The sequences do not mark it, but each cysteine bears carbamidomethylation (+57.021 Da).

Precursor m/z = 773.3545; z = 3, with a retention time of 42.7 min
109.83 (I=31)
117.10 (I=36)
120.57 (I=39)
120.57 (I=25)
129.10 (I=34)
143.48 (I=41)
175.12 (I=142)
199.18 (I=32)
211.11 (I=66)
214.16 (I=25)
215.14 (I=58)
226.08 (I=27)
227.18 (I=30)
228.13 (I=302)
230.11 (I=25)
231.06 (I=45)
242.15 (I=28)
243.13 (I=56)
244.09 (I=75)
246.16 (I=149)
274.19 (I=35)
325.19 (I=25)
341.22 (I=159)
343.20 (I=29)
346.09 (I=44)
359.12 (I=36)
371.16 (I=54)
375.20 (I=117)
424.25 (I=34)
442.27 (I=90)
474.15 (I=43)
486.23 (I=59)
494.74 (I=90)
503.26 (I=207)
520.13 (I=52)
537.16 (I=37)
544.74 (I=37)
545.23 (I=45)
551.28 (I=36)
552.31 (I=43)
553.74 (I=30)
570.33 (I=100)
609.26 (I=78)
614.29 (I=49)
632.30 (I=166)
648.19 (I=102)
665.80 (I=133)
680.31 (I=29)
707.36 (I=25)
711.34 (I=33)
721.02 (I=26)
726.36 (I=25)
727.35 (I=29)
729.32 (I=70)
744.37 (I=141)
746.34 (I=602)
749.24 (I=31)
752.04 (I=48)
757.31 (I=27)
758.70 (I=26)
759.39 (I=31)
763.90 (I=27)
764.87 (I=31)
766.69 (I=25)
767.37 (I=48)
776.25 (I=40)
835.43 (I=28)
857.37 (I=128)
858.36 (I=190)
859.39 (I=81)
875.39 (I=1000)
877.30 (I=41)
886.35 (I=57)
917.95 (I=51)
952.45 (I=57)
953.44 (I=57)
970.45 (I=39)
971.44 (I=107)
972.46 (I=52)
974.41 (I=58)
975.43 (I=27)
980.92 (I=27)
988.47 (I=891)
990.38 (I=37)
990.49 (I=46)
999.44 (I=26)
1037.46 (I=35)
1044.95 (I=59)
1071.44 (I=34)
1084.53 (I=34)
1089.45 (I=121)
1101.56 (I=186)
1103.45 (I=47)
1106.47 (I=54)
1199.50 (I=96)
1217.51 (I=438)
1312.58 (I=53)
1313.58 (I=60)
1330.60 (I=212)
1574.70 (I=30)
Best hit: none found

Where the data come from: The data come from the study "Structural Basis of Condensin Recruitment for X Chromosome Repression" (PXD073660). Organism: Caenorhabditis elegans. Experimental condition: treatment: BS3 cross-linking; dose: 0.5 mM BS3; extract: in-gel trypsin digest of cross-linked bands. enzyme=trypsin. Data acquired on Orbitrap Ascend.